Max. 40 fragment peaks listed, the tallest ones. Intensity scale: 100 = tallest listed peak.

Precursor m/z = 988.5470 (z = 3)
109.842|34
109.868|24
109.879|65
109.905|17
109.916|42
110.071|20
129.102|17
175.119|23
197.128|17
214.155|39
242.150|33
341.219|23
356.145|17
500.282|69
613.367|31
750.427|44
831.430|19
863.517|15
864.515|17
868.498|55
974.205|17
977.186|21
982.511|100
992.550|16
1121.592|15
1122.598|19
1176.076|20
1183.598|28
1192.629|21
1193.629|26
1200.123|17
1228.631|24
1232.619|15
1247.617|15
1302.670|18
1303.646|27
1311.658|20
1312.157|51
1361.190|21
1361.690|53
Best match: ARLFGTEIPNEKRIEASLPYIYGIGR (0.60)
Fragment assignments: 175.119 y1 | 868.498 y15++ | 1228.631 b11 | 1121.592 y10-NH3 | 1192.629 y11-NH3 | 1122.598 y10-NH3 13C | 1193.629 y11-NH3 13C
Apparently also in the isolation window: QLVQEYGREPTPEEIAEEIHLPVER (3+), giving 242.150 b2 | 341.219 b3 | 500.282 y4 | 613.367 y5 | 750.427 y6 | 992.550 y8

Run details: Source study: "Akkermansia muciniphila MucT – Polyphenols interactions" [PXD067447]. This sample is of Akkermansia muciniphila ATCC BAA-835 origin. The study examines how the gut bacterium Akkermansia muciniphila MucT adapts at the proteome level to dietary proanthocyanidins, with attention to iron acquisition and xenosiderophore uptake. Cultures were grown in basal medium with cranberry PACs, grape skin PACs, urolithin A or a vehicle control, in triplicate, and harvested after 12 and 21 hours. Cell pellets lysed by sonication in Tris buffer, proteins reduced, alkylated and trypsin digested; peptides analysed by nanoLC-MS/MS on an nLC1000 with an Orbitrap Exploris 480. Sample conditions: strain: MucT (ATCC BAA-835); material: cells; medium: basal medium; treatment: vehicle control; time: 21 h. The digest was prepared with trypsin. Spectra were acquired by HCD fragmentation; the instrument was Orbitrap Exploris 480.